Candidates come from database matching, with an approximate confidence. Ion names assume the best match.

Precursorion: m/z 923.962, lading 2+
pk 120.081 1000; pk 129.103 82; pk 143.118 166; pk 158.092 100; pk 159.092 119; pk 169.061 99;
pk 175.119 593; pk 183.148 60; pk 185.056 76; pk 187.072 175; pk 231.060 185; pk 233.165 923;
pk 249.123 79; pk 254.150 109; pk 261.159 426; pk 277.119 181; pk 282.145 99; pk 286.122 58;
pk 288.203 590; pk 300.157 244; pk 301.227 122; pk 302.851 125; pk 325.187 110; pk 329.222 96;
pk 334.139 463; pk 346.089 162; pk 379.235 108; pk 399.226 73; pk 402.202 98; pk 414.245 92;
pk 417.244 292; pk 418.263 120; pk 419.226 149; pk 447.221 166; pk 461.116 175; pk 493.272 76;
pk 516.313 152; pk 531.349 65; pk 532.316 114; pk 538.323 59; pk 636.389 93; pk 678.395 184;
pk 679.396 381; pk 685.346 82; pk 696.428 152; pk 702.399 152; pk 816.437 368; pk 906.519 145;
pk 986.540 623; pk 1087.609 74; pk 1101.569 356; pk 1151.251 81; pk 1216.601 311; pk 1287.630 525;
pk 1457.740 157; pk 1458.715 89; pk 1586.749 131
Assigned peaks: imm F = 120.081, a2 = 233.165, y8 = 986.540, y1 = 175.119, y2 = 288.203, y11 = 1287.630, int(FEG) = 334.139, b2 = 261.159, y6 = 816.437, y9 = 1101.569, y10 = 1216.601, y3 = 417.244, int(EGL) = 300.157, int(DD) = 231.060, int(FE) = 277.119, int(EG) = 187.072, b4 = 447.221, y13 = 1457.740, y4 = 516.313, y5 = 702.399, a4 = 419.226, imm W = 159.092, y1-NH3 = 158.092, int(EGL-H2O) = 282.145, int(EG-H2O) = 169.061, int(FE-CO) = 249.123
Proposed peptide: LFEGLADDGINWVEIR (0.90)
Calculated monoisotopic mass: 1845.9261 Da; Matched intensity: 71%; Bonds covered: 13 of 15; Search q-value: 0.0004; Order not fixed by the main ion series: L1-F2, G9-I10

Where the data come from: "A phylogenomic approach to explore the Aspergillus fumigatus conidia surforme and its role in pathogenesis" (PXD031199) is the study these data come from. Sample details: material: conidial surface peptides (trypsin shaving); medium: potato dextrose agar. Proteins were subjected to digestion with trypsin. Note that the instrument was Q Exactive HF.